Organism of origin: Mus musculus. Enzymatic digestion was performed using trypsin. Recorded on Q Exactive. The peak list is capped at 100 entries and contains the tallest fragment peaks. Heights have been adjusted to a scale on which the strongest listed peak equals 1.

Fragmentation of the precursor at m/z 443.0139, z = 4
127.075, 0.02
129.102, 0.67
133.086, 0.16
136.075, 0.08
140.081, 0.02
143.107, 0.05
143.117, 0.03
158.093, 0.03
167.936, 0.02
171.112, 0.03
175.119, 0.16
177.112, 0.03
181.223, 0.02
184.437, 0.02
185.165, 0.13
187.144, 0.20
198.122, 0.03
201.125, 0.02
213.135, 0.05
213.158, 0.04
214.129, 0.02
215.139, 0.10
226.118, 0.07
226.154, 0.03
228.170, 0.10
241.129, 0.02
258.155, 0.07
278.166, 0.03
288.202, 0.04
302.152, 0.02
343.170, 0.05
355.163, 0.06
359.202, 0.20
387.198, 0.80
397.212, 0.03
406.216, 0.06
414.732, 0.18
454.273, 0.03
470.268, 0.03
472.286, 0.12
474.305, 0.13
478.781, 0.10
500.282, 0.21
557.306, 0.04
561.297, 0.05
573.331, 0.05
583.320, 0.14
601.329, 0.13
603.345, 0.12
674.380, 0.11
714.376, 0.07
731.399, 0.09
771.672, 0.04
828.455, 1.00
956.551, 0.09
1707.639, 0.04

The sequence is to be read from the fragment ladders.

The precursor at m/z 443.0139 with charge 4+ has a neutral mass of 1768.026 Da.

The y series goes from the C-terminus, and its starting value is water plus a proton (19.018):
y1 175.119: +156.101 = R
y2 288.202: +113.083 = L/I
y4 474.305: +186.103 = a gap that could be S + V
y5 603.345: +129.040 = E
y6 731.399: +128.054 = Q
y7 828.455: +97.056 = P
y8 956.551: +128.096 = K
From the last y ion to the intact peptide (MH+): 812.48 = a gap that this step does not resolve

From a start of one proton (1.007), the b ions read from the N-terminal end:
b2 258.155: +257.148 = a gap that could be E + K, or R + T
b3 387.198: +129.043 = E
b4 500.282: +113.084 = L/I
b5 601.329: +101.047 = T

Between the cleavages of b 601.329 and y 956.551, by the precursor mass: 212.16 = a gap that could be L/I + V

Partial sequence: <gap 257.148>ELT<gap 212.16>KPQE<gap 186.103>LR. L stands for leucine or isoleucine, which have the same mass.

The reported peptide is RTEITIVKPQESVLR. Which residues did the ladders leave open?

RT accounts for the 257.148 gap (calc. 257.149).
IV accounts for the 212.16 gap (calc. 212.152).
SV accounts for the 186.103 gap (calc. 186.100).
Its calculated mass is 1768.021 Da, and the precursor gives 1768.026.

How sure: confident
Explained peaks: 175.12 is y1, 288.20 is y2, 474.31 is y4, 603.35 is y5, 731.40 is y6, 828.46 is y7, 414.73 is y7^2, 956.55 is y8, 478.78 is y8^2, 258.16 is b2, 387.20 is b3, 500.28 is b4, 601.33 is b5, 158.09 is y1-NH3, 714.38 is y6-NH3, 406.22 is y7-NH3^2, 470.27 is y8-NH3^2, 241.13 is b2-NH3, 583.32 is b5-H2O, 359.20 is a3, 472.29 is a4, 573.33 is a5, 185.17 is internal IV-CO, 187.14 is internal IT-CO, 198.12 is internal PQ-CO, 213.16 is internal IV, 215.14 is internal IT, 226.12 is internal PQ, 226.15 is internal KP, 228.17 is internal VK, 355.16 is internal PQE